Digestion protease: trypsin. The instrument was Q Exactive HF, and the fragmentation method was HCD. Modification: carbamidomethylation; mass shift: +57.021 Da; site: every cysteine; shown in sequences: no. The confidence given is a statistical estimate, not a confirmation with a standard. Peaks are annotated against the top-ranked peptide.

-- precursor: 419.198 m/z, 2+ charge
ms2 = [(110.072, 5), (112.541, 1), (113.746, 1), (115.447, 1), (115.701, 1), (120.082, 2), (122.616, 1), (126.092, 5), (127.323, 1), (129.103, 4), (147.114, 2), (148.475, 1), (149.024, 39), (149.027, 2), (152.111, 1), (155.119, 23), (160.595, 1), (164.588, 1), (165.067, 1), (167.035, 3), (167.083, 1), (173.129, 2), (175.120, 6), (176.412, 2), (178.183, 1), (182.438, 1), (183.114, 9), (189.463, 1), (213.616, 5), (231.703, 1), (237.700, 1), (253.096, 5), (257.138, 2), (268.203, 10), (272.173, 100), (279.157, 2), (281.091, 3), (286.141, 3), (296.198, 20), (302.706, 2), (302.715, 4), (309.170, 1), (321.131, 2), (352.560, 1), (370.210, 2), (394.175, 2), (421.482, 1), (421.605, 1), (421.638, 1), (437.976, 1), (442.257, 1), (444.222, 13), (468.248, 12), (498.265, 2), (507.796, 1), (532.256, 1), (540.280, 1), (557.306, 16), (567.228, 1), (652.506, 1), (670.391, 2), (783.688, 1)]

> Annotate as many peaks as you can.
175.120 is y1, 183.114 is b2-H3PO4, 253.096 is a2, 272.173 is y2, 279.157 is y5(2+), 281.091 is b2, 286.141 is int. LGD, 296.198 is b3-H3PO4, 370.210 is prec-H3PO4(2+), 394.175 is b3, 444.222 is y4, 468.248 is b5-H3PO4, 540.280 is y5-NH3, 557.306 is y5, 670.391 is y6

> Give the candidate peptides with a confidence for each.
S(ph)LLGDPR
Posterior probability: 0.98

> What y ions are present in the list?
y1, y2, y4, y5 and y6.

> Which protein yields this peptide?
Junction-mediating and -regulatory protein (JMY, Q8N9B5), residues 121 to 127.